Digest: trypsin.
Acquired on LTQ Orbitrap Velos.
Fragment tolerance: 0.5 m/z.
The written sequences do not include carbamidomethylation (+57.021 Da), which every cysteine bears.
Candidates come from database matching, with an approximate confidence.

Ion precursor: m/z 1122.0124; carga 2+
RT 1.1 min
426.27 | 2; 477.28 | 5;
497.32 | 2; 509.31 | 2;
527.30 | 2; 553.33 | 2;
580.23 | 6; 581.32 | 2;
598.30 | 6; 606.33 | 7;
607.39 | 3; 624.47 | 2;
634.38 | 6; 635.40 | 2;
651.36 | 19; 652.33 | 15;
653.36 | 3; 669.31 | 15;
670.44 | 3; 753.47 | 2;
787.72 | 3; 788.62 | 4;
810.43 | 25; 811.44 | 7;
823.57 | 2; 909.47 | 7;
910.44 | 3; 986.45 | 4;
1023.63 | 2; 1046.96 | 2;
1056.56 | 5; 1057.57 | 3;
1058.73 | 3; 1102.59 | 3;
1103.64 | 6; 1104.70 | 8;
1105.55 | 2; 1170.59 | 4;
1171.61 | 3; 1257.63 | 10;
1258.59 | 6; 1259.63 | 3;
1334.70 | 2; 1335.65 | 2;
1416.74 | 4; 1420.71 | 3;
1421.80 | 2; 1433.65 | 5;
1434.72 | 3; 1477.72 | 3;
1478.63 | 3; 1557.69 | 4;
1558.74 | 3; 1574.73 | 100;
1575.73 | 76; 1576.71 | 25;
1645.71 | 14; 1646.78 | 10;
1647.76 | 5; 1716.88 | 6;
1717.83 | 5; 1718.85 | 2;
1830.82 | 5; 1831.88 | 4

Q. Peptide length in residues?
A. Peptide length = 21 residues.

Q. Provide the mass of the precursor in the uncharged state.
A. The expression (m/z − 1.00728) × 2 evaluates to 2242.010 Da.

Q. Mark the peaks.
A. y4 = 477.28, y5 +E = 606.33, y6 +F = 753.47, y7 +G = 810.43, y8 +V = 909.47, y9 +F = 1056.56, y11 +SN = 1257.63, y12 +Y = 1420.71, y13 +G = 1477.72, y14 +P = 1574.73, y15 +A = 1645.71, y16 +A = 1716.88, y17 +N = 1830.82, b5 = 527.30, b6 +A = 598.30, b7 +A = 669.31, b10 +PGY = 986.45, b13 +SNF = 1334.70, b14 +V = 1433.65, y14-NH3 = 1557.69, b5-H2O = 509.31, b6-H2O = 580.23, b7-H2O = 651.36, b14-NH3 = 1416.74, y5 13C = 607.39, b7 13C = 670.44, y7 13C = 811.44, y8 13C = 910.44, y9 13C = 1057.57, y11 13C = 1258.59, y12 13C = 1421.80, b14 13C = 1434.72, y13 13C = 1478.63, y14-NH3 13C = 1558.74, y14 13C = 1575.73, y15 13C = 1646.78, y16 13C = 1717.83, y17 13C = 1831.88

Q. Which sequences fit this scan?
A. TPDVNAAPGYSNFVGFETNSR
Confidence in the match: 0.99

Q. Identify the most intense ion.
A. m/z 1574.73 is labelled y14, which refers to the last 14 residues (PGYSNFVGFETNSR), charge 1+.

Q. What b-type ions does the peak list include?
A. b5, b6, b7, b10, b13 and b14.